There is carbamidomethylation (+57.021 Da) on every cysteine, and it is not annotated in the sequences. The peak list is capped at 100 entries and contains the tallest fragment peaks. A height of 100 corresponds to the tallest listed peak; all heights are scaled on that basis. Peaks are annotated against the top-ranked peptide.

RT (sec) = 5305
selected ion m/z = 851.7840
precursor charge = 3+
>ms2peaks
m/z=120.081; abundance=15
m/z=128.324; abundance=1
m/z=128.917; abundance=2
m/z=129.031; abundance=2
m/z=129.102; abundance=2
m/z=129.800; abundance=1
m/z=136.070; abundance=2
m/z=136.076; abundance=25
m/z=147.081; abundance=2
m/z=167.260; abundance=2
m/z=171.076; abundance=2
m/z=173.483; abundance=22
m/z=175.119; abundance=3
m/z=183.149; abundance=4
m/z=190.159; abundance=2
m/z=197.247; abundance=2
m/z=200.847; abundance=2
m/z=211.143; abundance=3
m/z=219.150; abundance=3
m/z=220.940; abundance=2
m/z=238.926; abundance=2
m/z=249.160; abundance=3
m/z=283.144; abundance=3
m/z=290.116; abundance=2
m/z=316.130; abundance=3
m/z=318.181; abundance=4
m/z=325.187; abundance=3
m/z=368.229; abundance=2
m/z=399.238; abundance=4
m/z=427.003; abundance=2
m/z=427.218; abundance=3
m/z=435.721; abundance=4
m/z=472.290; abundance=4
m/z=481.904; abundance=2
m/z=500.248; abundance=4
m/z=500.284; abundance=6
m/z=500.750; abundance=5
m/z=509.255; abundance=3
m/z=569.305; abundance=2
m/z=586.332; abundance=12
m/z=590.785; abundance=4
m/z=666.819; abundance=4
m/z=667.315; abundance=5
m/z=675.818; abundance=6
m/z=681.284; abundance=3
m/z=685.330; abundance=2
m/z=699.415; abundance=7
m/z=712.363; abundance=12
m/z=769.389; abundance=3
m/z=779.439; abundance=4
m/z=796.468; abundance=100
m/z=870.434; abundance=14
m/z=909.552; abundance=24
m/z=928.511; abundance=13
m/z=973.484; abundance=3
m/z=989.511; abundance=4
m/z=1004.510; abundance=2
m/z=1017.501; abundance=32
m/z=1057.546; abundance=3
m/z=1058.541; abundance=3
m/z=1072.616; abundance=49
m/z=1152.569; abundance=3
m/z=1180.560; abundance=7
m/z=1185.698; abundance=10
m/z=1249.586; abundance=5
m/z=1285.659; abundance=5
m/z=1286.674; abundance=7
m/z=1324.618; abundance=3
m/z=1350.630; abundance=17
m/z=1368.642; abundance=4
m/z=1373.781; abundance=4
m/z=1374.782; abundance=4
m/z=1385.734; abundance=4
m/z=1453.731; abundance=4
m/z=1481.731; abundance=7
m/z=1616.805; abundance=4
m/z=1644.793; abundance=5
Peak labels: 175.119 is y1 +R, 472.290 is y4 +SPL, 586.332 is y5 +N, 699.415 is y6 +I, 796.468 is y7 +P, 909.552 is y8 +L, 1072.616 is y9 +Y, 1185.698 is y10 +L, 1373.781 is y12 +ST, 500.284 is b4, 712.363 is b6 +PD, 769.389 is b7 +G, 870.434 is b8 +T, 435.721 is b8(2+), 1017.501 is b9 +F, 509.255 is b9(2+), 1180.560 is b10 +Y, 590.785 is b10(2+), 1368.642 is b12 +ST, 1481.731 is b13 +L, 1644.793 is b14 +Y, 368.229 is y3-17, 569.305 is y5-17, 779.439 is y7-17, 500.248 is b9-18(2+), 1249.586 is b11-18, 1350.630 is b12-18, 675.818 is b12-18(2+), 989.511 is a9, 1152.569 is a10, 1453.731 is a13, 1616.805 is a14, 183.149 is int LP-28, 211.143 is int LP, 325.187 is int PIN, 399.238 is int REL, 120.081 is immonium F, 136.076 is immonium Y, 500.750 is b9-18(2+) 13C, 1374.782 is y12 13C
Match: TRELPDGTFYSTLYLPINSPLR
Match probability: 99%
Next best: nothing close
Elemental formula: C117H181N29O35; Precursor error: +1.0 ppm; Intensity explained: 77%; Source protein: Endoribonuclease Dicer (DICER1, Q9UPY3); Position in protein: 655-676; Organism: Homo sapiens; Neutral mass: 2552.330 Da; Order not fixed by the main ion series: T1-L4, P5-D6, S11-T12, S19-L21

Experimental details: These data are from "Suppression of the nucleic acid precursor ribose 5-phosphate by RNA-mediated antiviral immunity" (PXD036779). The sample originates from Homo sapiens. Sample details: strain: HEK293 (PKR suppressed); material: cells; time: 48 h after transfection; extract: GFP-Trap pull-down, tryptic digest. Proteolytic enzyme: trypsin. Instrument: Orbitrap Fusion.